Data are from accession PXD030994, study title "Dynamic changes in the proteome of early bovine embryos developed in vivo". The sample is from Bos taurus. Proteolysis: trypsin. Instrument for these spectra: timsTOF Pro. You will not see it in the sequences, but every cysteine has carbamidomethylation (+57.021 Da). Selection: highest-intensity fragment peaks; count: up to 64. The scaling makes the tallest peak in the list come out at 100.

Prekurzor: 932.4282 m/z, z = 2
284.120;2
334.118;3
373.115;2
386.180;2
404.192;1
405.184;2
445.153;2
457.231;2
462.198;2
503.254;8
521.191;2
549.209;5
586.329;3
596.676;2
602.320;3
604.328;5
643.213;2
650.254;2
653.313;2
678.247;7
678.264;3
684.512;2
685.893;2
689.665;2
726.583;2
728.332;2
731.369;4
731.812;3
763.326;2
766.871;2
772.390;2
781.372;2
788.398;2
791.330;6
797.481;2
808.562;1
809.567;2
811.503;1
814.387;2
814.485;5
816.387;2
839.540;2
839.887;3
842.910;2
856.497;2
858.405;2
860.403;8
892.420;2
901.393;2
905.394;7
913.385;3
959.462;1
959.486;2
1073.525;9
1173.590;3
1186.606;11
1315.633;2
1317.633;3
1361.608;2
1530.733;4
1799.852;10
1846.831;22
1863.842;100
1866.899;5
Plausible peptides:
1. WM(ox)QSELNVEEVVNDR: 99%
PTMs: oxidation on M2; Molecular formula: C78H122N22O29S; Bond coverage: 10 of 14; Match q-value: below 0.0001; Source protein: Protein MIX23 (MIX23, A4FUI1); Location: 111-125; Neutral mass: 1862.842 Da; Order not shown by the fragments: W1-M2, Q3-S4, N13-R15
Explained peaks:
- y3 +NDR, 404.192
- y4 +V, 503.254
- y5 +V, 602.320
- y6 +E, 731.369
- y7 +E, 860.403
- y8 +V, 959.486
- y9 +N, 1073.525
- y10 +L, 1186.606
- y11 +E, 1315.633
- y13 +QS, 1530.733
- b2 +WM(ox), 334.118
- b4 +QS, 549.209
- b5 +E, 678.247
- b6 +L, 791.330
- b7 +N, 905.394
- b11, 1361.608
- y3-H2O, 386.180
- b3-NH3, 445.153
- a5, 650.254
- precursor, 1863.842